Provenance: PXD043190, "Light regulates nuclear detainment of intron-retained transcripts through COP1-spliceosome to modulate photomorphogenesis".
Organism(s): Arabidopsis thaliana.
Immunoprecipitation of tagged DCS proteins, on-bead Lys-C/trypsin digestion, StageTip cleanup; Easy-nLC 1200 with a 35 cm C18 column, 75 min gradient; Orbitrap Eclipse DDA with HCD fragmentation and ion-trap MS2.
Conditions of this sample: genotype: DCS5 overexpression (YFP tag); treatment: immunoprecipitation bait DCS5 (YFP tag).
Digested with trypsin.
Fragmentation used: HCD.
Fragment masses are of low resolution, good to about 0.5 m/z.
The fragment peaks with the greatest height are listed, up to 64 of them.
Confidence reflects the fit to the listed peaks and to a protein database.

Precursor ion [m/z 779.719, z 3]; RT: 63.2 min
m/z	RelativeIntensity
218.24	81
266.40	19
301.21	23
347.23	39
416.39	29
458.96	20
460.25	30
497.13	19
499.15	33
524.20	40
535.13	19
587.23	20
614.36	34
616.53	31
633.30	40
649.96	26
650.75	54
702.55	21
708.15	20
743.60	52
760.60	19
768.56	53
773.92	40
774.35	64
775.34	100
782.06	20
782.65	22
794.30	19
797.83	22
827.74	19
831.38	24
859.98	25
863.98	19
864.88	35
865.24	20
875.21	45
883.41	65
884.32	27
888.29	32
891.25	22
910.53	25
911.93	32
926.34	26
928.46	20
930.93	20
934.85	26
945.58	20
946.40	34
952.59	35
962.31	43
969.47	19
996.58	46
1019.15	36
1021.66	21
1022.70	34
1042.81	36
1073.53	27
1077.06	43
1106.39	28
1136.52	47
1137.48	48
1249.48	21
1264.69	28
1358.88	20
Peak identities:
y2 218.24
y3 347.23
y4 460.25
y7 775.34
y9 1021.66
y10 1136.52
y11 1264.69
y11(2+) 633.30
y14(2+) 797.83
y16(2+) 911.93
y18(2+) 1019.15
b3 301.21
b6 614.36
b10 1073.53
b14(2+) 782.06
b9-H2O 926.34
b12-H2O(2+) 649.96
b17-NH3(2+) or b17-H2O(2+) 930.93
p-H2O(3+) 773.92
Peptide: KGDDVVESNEKDFVSDILEAK
Confidence: firm
PTMs: none
Elemental formula: C100H161N25O39
Calculated monoisotopic mass: 2336.1384 Da
Share of listed intensity explained: 33%
Bonds covered: 11 of 20
Measured neutral mass: 2336.135 Da